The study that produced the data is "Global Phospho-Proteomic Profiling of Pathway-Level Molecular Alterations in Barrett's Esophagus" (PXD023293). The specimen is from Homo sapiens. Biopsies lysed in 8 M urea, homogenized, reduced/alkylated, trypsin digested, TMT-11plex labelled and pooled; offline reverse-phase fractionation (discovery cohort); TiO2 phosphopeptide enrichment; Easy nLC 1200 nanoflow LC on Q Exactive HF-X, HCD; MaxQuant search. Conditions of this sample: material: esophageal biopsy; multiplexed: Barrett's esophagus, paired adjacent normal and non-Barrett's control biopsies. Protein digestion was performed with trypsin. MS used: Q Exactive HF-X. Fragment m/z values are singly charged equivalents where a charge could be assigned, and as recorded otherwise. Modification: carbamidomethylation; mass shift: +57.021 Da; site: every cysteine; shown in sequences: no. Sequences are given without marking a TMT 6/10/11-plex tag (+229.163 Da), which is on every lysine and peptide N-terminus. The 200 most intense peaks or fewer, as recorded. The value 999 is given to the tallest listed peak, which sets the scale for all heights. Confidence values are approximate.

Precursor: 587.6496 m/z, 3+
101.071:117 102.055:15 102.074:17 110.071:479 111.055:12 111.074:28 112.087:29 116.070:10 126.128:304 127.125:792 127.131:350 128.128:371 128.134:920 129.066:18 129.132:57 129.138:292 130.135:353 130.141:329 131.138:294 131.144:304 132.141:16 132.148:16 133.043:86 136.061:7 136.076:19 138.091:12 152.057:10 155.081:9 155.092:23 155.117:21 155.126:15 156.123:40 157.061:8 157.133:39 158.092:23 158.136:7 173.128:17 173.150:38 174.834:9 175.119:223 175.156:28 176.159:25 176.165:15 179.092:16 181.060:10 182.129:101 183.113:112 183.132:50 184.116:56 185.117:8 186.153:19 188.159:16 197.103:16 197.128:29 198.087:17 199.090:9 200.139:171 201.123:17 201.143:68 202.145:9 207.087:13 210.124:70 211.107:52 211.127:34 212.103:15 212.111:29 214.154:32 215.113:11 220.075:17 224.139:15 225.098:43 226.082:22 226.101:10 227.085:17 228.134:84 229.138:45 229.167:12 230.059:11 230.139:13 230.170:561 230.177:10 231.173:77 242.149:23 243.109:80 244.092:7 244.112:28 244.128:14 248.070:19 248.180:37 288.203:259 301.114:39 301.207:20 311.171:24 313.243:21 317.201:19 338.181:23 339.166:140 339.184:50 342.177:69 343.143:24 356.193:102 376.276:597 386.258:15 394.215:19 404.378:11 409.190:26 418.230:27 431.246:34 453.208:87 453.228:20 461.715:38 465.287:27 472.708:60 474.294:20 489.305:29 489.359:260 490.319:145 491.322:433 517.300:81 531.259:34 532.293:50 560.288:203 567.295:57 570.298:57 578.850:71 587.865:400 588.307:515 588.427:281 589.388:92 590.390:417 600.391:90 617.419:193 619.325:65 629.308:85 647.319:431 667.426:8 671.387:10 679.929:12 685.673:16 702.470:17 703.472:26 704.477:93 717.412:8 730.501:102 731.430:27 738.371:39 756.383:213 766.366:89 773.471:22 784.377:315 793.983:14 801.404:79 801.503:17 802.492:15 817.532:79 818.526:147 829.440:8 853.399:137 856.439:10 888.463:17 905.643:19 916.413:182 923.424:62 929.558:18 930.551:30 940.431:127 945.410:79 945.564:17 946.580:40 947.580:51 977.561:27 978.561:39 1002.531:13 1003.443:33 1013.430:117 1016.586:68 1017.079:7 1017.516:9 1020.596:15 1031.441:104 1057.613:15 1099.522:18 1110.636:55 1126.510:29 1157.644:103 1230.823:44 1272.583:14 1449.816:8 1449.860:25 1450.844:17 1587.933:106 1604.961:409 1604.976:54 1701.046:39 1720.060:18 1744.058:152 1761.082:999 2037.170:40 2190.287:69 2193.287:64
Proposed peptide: SNESHCSLQIK, confident
Modifications: only the fixed ones; Chemical formula: C68[13C]8H127N19[15N]2O24S; Calculated monoisotopic mass: 1759.9293 Da; Mass error: -1.3 ppm; Explained intensity: 48%; Backbone bonds with an ion: 10 of 10; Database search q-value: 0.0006; Protein match: Cap-specific mRNA (nucleoside-2'-O-)-methyltransferase 1 (CMTR1, Q8N1G2); Protein positions: 499-509; Protein's organism: Homo sapiens; Observed mass: 1759.927 Da
Peak labels:
- 376.276: y1
- 489.359: y2
- 617.419: y3
- 730.501: y4
- 817.532: y5
- 977.561: y6
- 317.201: b1
- 431.246: b2
- 560.288: b3
- 647.319: b4
- 784.377: b5
- 472.708: b6++
- 1031.441: b7
- 1272.583: b9
- 600.391: y3-NH3
- 629.308: b4-H2O
- 766.366: b5-H2O
- 1013.430: b7-H2O
- 1126.510: b8-H2O
- 532.293: a3
- 619.325: a4
- 756.383: a5
- 1003.443: a7
- 101.071: imm. Q
- 102.055: imm. E
- 110.071: imm. H
- 133.043: imm. C(cam)
- 230.170: intact tag
- 126.128: reporter ion
- 127.125: reporter ion
- 127.131: reporter ion
- 128.128: reporter ion
- 128.134: reporter ion
- 129.132: reporter ion
- 129.138: reporter ion
- 130.135: reporter ion
- 130.141: reporter ion
- 131.138: reporter ion
- 131.144: reporter ion
- 102.074: imm. Q isotope
- 111.074: imm. H isotope
- 132.141: reporter ion isotope
- 132.148: reporter ion isotope
- 231.173: intact tag isotope